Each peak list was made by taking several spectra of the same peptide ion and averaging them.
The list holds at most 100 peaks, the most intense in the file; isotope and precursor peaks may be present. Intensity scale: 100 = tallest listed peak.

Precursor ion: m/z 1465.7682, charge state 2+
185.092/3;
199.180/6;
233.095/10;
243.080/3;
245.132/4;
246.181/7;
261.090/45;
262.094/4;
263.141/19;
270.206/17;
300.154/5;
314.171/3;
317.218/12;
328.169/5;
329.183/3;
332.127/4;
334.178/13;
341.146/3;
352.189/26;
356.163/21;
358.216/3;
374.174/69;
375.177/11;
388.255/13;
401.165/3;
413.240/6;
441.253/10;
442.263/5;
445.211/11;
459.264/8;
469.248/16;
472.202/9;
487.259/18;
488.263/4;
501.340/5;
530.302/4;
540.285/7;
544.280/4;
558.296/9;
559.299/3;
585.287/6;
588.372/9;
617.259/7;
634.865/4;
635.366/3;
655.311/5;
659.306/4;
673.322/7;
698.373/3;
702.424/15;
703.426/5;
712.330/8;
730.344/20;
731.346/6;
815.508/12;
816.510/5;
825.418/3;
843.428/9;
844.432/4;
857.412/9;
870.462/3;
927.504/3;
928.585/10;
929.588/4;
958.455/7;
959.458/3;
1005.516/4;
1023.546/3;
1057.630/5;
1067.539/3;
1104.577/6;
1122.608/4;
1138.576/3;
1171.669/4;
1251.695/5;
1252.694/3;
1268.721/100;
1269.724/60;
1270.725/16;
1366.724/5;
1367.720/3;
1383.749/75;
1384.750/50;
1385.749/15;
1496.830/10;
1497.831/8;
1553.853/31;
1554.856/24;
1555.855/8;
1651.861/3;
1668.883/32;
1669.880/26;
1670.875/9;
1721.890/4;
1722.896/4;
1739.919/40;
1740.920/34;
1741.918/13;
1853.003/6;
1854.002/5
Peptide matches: {"LQQYREM(ox)LIADGIDPNELLNSLAAVK": "secure, 99%"}
Modified residues: oxidation on M7
Molecular formula: C128H212N34O42S
Backbone bonds with an ion: 15 of 25
From protein: DNA-binding protein H-NS (hns, P0ACF8)
Ion assignments: 246.181: y2, 300.154: internal IAD, 317.218: y3, 341.146: internal PNE, 388.255: y4, 401.165: internal DGID, 413.240: internal LIAD, 501.340: y5, 588.372: y6, 870.462: y17++, 928.585: y9, 929.588: y9 isotope, 1057.630: y10, 1171.669: y11, 1251.695: y12-NH3, 1252.694: y12-NH3 isotope, 1268.721: y12, 1269.724: y12 isotope, 1270.725: y12 2nd isotope, 1366.724: y13-NH3, 1367.720: y13-NH3 isotope, 1383.749: y13, 1384.750: y13 isotope, 1385.749: y13 2nd isotope, 1496.830: y14, 1497.831: y14 isotope, 1553.853: y15, 1554.856: y15 isotope, 1555.855: y15 2nd isotope, 1651.861: y16-NH3, 1668.883: y16, 1669.880: y16 isotope, 1670.875: y16 2nd isotope, 1739.919: y17, 1740.920: y17 isotope, 1741.918: y17 2nd isotope, 1853.003: y18, 1854.002: y18 isotope

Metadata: This sample is of Escherichia coli origin. Ions fragmented via HCD.